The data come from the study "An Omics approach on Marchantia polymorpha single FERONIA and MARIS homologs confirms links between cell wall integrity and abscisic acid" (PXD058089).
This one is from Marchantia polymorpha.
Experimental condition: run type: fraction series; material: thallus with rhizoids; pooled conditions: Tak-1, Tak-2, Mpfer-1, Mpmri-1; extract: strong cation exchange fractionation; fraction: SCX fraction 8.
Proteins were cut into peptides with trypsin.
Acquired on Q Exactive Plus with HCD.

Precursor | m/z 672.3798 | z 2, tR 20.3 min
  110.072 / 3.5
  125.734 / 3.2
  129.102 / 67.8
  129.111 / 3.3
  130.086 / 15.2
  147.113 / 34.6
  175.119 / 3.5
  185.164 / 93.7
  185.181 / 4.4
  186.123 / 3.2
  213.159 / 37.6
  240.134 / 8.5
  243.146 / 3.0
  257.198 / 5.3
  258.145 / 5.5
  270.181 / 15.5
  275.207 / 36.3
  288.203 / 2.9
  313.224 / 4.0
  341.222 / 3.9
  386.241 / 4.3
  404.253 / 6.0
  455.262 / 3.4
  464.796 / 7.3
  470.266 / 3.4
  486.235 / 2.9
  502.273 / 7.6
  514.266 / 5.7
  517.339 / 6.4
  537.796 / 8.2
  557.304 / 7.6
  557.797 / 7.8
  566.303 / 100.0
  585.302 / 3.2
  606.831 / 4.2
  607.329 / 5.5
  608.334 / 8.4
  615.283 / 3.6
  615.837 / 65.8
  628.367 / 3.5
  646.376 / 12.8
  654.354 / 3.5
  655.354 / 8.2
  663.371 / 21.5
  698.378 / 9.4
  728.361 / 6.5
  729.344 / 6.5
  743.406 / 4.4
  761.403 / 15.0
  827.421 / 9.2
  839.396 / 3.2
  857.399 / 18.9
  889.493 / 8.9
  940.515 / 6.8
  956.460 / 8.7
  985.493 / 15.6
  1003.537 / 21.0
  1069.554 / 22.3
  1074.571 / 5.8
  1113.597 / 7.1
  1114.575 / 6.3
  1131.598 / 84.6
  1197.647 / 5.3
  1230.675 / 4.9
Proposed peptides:
#1 IVGANKDELEKK	0.99
Modified residues: none; Elemental formula: C58H102N16O20; Calculated monoisotopic mass: 1342.7456 Da; Share of listed intensity explained: 86%; Bond coverage: 11 of 11; Neutral mass: 1342.745 Da; Residues whose order the peaks leave open: none
Annotation:
mz,ion
566.303,y10 2+
185.164,a2
1131.598,y10
129.102,y1-H2O
615.837,y11 2+
213.159,b2
275.207,y2
147.113,y1
1069.554,b10
663.371,parent-H2O 2+
1003.537,y8
270.181,b3
130.086,y1-NH3
761.403,y6
646.376,y5
698.378,b7
827.421,b8
889.493,y7
240.134,int(EK-H2O)
537.796,y9 2+
557.797,y10-NH3 2+
502.273,y8 2+
557.304,y10-H2O 2+
1113.597,y10-H2O
940.515,b9
517.339,y4
1114.575,y10-NH3
404.253,y3
1074.571,y9
258.145,int(EK)
607.329,y11-NH3 2+
257.198,y2-H2O
1197.647,b11
1230.675,y11
743.406,y6-H2O
386.241,y3-H2O
606.831,y11-H2O 2+
313.224,a4
341.222,b4
628.367,y5-H2O
455.262,b5
243.146,int(NK)